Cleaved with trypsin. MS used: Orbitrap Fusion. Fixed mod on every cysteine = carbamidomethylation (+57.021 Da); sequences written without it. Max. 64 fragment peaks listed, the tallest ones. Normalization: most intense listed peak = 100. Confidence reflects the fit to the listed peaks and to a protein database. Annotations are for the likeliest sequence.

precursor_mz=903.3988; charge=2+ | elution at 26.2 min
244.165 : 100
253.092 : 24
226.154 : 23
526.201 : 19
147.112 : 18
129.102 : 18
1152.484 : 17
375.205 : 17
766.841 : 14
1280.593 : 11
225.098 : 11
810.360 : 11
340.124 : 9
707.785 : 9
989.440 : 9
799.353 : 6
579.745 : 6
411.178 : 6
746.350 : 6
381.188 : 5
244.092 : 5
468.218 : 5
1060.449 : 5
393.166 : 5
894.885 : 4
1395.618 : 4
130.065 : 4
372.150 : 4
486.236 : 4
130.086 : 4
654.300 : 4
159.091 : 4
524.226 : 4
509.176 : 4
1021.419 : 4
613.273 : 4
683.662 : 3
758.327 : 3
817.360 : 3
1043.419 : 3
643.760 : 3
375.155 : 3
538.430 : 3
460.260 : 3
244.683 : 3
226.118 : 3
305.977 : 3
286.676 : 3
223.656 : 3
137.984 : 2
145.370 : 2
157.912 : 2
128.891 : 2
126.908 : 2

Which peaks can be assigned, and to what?
147.112 [y1 +K]; 244.165 [y2 +P]; 375.205 [y3 +M]; 746.350 [y6 +NEQ]; 989.440 [y8 +NE]; 1152.484 [y9 +Y]; 1280.593 [y10 +K]; 1395.618 [y11 +D]; 766.841 [y12²⁺ +H]; 810.360 [y13²⁺ +S]; 411.178 [b3 +WSH]; 526.201 [b4 +D]; 654.300 [b5 +K]; 817.360 [b6 +Y]; 1060.449 [b8 +NE]; 129.102 [y1-H2O]; 130.086 [y1-NH3]; 226.154 [y2-H2O]; 486.236 [y4-NH3]; 758.327 [y12-NH3²⁺]; 393.166 [b3-H2O]; 799.353 [b6-H2O]; 1043.419 [b8-NH3]; 643.760 [b10-NH3²⁺]; 707.785 [b11-NH3²⁺]; 894.885 [precursor-NH3²⁺]; 225.098 [int. SH]; 244.092 [int. NE]; 253.092 [int. HD]; 340.124 [int. SHD]; 372.150 [int. NEQ]; 381.188 [int. HDK]; 468.218 [int. SHDK]; 159.091 [imm(W)]

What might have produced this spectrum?
WSHDKYNENEQMPK, almost certain

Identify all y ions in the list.
y1, y2, y3, y6, y8, y9, y10, y11, y12 and y13.

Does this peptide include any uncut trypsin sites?
The enzyme failed to cut after K5, giving a count of 1.

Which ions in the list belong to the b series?
b3, b4, b5, b6 and b8.